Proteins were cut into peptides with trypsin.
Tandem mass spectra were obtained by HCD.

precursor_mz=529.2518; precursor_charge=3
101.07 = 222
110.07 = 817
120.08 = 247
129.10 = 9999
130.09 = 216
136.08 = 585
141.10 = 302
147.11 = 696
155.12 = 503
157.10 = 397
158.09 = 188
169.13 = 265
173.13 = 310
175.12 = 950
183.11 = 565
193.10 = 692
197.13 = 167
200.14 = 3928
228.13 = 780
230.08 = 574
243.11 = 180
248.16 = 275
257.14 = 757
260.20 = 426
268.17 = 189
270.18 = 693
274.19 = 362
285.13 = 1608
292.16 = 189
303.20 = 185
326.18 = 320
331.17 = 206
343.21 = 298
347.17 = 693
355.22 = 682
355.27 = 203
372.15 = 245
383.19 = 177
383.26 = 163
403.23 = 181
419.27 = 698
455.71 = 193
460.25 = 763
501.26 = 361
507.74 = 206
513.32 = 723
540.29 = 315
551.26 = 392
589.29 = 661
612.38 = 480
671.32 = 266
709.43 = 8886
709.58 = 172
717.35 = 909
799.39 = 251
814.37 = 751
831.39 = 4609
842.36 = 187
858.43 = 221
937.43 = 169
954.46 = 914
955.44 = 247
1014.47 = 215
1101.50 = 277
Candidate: GVDNVSSQQMHEVR [98%]
Modified residues: none
Error: +1.3 ppm
Share of listed intensity explained: 29%
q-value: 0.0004
Peptide ends: one end was not made by the enzyme
Residues whose order the peaks leave open: G1-V2, D3-V5, S7-Q8
Fragment ions:
101.07 = 222 "imm(Q)"
110.07 = 817 "imm(H)"
120.08 = 247 "unassigned"
129.10 = 9999 "a2"
130.09 = 216 "unassigned"
136.08 = 585 "unassigned"
141.10 = 302 "unassigned"
147.11 = 696 "unassigned"
155.12 = 503 "unassigned"
157.10 = 397 "b2"
158.09 = 188 "y1-NH3"
169.13 = 265 "unassigned"
173.13 = 310 "unassigned"
175.12 = 950 "y1"
183.11 = 565 "unassigned"
193.10 = 692 "unassigned"
197.13 = 167 "unassigned"
200.14 = 3928 "unassigned"
228.13 = 780 "unassigned"
230.08 = 574 "unassigned"
243.11 = 180 "unassigned"
248.16 = 275 "unassigned"
257.14 = 757 "unassigned"
260.20 = 426 "unassigned"
268.17 = 189 "unassigned"
270.18 = 693 "unassigned"
274.19 = 362 "y2"
285.13 = 1608 "unassigned"
292.16 = 189 "unassigned"
303.20 = 185 "unassigned"
326.18 = 320 "unassigned"
331.17 = 206 "unassigned"
343.21 = 298 "unassigned"
347.17 = 693 "unassigned"
355.22 = 682 "unassigned"
355.27 = 203 "unassigned"
372.15 = 245 "unassigned"
383.19 = 177 "unassigned"
383.26 = 163 "unassigned"
403.23 = 181 "y3"
419.27 = 698 "unassigned"
455.71 = 193 "y7-NH3++"
460.25 = 763 "unassigned"
501.26 = 361 "unassigned"
507.74 = 206 "y8++"
513.32 = 723 "unassigned"
540.29 = 315 "y4"
551.26 = 392 "y9++"
589.29 = 661 "unassigned"
612.38 = 480 "unassigned"
671.32 = 266 "y5"
709.43 = 8886 "unassigned"
709.58 = 172 "unassigned"
717.35 = 909 "unassigned"
799.39 = 251 "y6"
814.37 = 751 "unassigned"
831.39 = 4609 "unassigned"
842.36 = 187 "unassigned"
858.43 = 221 "unassigned"
937.43 = 169 "unassigned"
954.46 = 914 "unassigned"
955.44 = 247 "unassigned"
1014.47 = 215 "y8"
1101.50 = 277 "y9"